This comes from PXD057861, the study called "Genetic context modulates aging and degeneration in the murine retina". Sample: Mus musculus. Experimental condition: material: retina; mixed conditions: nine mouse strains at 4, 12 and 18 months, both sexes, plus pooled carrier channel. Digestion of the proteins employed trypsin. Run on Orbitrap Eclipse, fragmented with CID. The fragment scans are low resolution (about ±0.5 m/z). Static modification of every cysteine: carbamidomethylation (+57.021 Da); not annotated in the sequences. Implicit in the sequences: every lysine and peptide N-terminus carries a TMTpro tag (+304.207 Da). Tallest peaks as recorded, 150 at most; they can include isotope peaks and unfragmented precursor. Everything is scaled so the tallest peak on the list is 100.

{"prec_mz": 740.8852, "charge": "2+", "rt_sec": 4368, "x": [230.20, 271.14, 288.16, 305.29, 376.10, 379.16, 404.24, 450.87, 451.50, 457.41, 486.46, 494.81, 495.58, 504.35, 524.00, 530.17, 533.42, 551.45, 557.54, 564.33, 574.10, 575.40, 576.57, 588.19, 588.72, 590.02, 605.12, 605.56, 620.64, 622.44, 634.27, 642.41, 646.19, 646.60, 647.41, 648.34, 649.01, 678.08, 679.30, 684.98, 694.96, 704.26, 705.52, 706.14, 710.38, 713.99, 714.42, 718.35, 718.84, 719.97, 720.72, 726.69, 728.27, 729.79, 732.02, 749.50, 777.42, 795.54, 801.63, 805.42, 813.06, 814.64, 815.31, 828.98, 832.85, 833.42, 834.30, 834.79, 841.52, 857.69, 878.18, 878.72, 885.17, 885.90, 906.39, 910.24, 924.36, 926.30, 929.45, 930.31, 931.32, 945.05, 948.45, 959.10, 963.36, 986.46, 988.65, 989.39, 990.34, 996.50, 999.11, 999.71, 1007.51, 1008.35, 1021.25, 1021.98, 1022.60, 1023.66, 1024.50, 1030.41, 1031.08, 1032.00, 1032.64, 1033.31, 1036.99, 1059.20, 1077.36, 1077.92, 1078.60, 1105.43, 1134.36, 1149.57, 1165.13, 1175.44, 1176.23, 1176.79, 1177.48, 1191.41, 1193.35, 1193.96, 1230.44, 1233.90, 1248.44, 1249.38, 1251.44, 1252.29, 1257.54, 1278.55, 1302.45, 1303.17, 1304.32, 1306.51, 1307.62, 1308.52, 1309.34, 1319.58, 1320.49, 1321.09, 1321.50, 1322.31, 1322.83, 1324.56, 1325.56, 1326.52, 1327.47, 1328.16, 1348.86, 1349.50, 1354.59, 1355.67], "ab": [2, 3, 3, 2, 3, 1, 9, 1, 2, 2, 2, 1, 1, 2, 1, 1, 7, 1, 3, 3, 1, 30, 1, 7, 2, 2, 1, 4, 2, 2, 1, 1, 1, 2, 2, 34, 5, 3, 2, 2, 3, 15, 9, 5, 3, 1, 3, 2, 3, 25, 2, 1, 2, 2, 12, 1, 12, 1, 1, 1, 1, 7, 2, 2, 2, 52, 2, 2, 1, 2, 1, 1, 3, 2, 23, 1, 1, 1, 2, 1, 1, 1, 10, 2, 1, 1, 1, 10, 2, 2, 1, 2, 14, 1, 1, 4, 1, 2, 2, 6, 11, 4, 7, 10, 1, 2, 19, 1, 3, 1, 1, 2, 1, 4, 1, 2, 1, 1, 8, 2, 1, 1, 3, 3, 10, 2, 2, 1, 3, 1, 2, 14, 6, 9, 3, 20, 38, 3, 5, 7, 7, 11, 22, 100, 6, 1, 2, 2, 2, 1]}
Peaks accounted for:
833.42 y(6)
648.34 b(3)
575.40 y(4)
906.39 b(5)
1077.36 y(8)
704.26 y(5)
1306.51 b(8)
1007.51 b(6)
732.02 parent-H2O^2+
777.42 b(4)
989.39 b(6)-H2O
948.45 y(7)
404.24 b(1)
533.42 b(2)
1307.62 b(8) 13C
1175.44 b(7)-H2O
288.16 y(2)
271.14 y(2)-NH3
815.31 y(6)-H2O
834.30 y(6) 13C
990.34 b(6)-H2O 13C
576.57 y(4) 13C
1008.35 b(6) 13C
Best hit: VEDEETWIR (confidence 0.99)
Mods: only the fixed ones | Chemical formula: C59[13C]7H102N14[15N]2O22 | Theoretical neutral mass: 1479.7530 Da | Precursor mass error: +1.9 ppm | Share of listed intensity explained: 35% | Cleavages seen: 8 of 8 | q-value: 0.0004 | Species: Mus musculus | Peptide ends: one end was not made by the enzyme